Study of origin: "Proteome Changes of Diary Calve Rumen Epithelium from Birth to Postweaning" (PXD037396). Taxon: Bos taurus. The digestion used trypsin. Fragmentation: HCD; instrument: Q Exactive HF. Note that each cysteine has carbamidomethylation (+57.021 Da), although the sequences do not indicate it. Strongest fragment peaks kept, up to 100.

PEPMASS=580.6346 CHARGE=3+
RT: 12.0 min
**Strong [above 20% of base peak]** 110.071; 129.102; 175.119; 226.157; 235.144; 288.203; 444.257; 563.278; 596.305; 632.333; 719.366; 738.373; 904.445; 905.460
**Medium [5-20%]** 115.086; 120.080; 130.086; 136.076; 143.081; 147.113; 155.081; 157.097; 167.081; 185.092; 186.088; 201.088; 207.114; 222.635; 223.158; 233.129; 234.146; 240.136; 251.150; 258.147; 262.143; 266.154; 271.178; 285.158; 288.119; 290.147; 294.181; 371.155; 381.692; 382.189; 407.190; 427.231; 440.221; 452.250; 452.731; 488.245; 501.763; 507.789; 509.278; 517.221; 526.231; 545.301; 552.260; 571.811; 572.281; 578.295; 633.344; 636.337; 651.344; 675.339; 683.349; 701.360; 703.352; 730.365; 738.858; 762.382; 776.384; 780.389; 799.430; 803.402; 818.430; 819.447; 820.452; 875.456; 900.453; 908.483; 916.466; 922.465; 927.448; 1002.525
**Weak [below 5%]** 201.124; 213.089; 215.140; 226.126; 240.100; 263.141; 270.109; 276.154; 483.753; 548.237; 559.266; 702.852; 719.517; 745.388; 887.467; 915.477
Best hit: AAPKPDASPSVSSTPATR (prob. 0.99)
Elemental formula: C73H122N22O27
Matched intensity: 48%
Bond coverage: 11 of 17
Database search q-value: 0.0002
Taxon: Bos taurus
Neutral mass: 1738.882 Da
Peak annotations:
175.12 y1
444.26 y4
222.64 y4^2
545.30 y5
632.33 y6
719.37 y7
818.43 y8
905.46 y9
1002.53 y10
501.76 y10^2
143.08 b2
240.14 b3
651.34 b7
738.37 b8
922.47 b10
427.23 y4-NH3
701.36 y7-H2O
887.47 y9-H2O
572.28 y12-NH3^2
563.28 b6-NH3
633.34 b7-H2O
904.45 b10-H2O
452.73 b10-H2O^2
115.09 a2
157.10 internal SP-CO
167.08 internal SP-H2O
185.09 internal SP
371.16 internal PDAS
596.31 internal PKPDAS